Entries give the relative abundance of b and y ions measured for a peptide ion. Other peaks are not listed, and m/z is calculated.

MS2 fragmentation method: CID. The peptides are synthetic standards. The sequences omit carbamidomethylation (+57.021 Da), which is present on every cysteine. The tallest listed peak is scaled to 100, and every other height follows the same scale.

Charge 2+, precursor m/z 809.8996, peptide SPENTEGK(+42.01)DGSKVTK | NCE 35
961.53; 100 "y9"
619.38; 97 "y6"
1000.42; 66 "b9"
653.34; 62 "y12 2+"
717.86; 52 "y13 2+"
734.40; 47 "y7"
1090.57; 42 "y10"
766.38; 36 "y14 2+"
1371.64; 36 "b13"
1191.62; 31 "y11"
1305.66; 29 "y12"
658.27; 22 "b6"
1472.69; 18 "b14"
736.85; 17 "b14 2+"
904.51; 14 "y8"
1272.57; 14 "b12"
248.16; 12 "y2"
347.23; 12 "y3"
686.32; 12 "b13 2+"
529.23; 11 "b5"
428.18; 10 "b4"
885.39; 10 "b8"
475.32; 8 "y4"
314.13; 7 "b3"
715.29; 7 "b7"
1434.71; 7 "y13"
1144.48; 6 "b11"
545.79; 5 "y10 2+"
562.36; 4 "y5"
596.31; 4 "y11 2+"
1057.44; 3 "b10"
636.79; 2 "b12 2+"
443.20; 1 "b8 2+"
481.27; 1 "y9 2+"

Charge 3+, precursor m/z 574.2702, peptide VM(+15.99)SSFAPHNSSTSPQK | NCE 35
737.85; 100 "y14 2+"
541.76; 15 "y10 2+"
694.33; 10 "y13 2+"
811.37; 9 "y15 2+"
247.11; 6 "b2"
650.82; 4 "y12 2+"
848.41; 4 "y8"
1082.52; 4 "y10"
230.13; 3 "y4 2+"
493.24; 3 "y9 2+"
734.37; 3 "y7"
437.20; 2 "b8 2+"
494.22; 2 "b9 2+"
568.24; 2 "b5"
334.14; 1 "b3"
372.22; 1 "y3"
647.34; 1 "y6"

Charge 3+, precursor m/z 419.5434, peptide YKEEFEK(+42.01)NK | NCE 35
413.68; 100 "b6 2+"
431.26; 64 "y3"
560.30; 43 "y4"
547.28; 34 "y8 2+"
349.16; 32 "b5 2+"
354.19; 15 "y5 2+"
550.25; 13 "b4"
261.16; 12 "y2"
292.17; 9 "b2"
697.32; 9 "b5"
498.74; 6 "b7 2+"
275.63; 5 "b4 2+"
483.23; 5 "y7 2+"
555.76; 5 "b8 2+"
707.37; 4 "y5"
147.11; 3 "y1"
280.66; 3 "y4 2+"
826.36; 2 "b6"
216.13; 1 "y3 2+"